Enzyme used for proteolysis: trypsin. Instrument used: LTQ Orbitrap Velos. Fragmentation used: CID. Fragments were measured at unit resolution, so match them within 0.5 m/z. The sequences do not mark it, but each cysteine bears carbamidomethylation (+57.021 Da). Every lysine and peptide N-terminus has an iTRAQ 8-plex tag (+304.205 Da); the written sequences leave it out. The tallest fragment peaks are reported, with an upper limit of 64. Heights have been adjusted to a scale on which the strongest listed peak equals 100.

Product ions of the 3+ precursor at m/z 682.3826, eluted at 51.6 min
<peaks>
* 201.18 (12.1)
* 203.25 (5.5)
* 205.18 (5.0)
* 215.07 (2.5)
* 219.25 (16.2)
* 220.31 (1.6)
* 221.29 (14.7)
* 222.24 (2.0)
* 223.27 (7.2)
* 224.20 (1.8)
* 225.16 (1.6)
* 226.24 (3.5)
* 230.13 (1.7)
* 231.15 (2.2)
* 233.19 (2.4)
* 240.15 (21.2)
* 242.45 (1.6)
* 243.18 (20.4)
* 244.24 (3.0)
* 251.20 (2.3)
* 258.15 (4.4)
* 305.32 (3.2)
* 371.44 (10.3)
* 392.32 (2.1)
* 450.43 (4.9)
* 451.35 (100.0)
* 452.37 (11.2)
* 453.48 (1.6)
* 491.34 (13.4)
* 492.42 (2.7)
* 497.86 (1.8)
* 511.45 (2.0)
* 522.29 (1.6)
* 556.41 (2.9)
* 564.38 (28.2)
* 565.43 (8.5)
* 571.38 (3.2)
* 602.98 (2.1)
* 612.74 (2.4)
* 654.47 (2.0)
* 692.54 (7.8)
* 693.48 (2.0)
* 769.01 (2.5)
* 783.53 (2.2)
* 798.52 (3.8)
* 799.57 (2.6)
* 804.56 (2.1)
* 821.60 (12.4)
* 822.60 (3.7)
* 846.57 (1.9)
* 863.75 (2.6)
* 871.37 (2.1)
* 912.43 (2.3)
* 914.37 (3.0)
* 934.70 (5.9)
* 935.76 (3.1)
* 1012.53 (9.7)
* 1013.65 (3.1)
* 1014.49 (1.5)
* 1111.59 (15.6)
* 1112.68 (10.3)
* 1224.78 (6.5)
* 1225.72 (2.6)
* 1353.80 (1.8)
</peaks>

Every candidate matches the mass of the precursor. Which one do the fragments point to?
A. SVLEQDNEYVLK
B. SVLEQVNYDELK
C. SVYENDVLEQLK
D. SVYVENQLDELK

C. Matched fragment ions of the b and y series: 5 for A, 6 for B, 14 for C and 7 for D.

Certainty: 99%
Interpreted peaks: 451.35 = y1; 564.38 = y2; 1111.59 = b7; 491.34 = b2; 821.60 = y4; 452.37 = y1 isotope; 1112.68 = b7 isotope; 1012.53 = b6; 565.43 = y2 isotope; 692.54 = y3; 1224.78 = b8; 934.70 = y5; 822.60 = y4 isotope; 226.24 = y1++; 935.76 = y5 isotope; 1013.65 = b6 isotope; 556.41 = b7++; 492.42 = b2 isotope; 1225.72 = b8 isotope; 769.01 = y10-H2O++; 783.53 = b4; 392.32 = b1; 804.56 = y4-NH3; 654.47 = b3; 693.48 = y3 isotope; 1353.80 = b9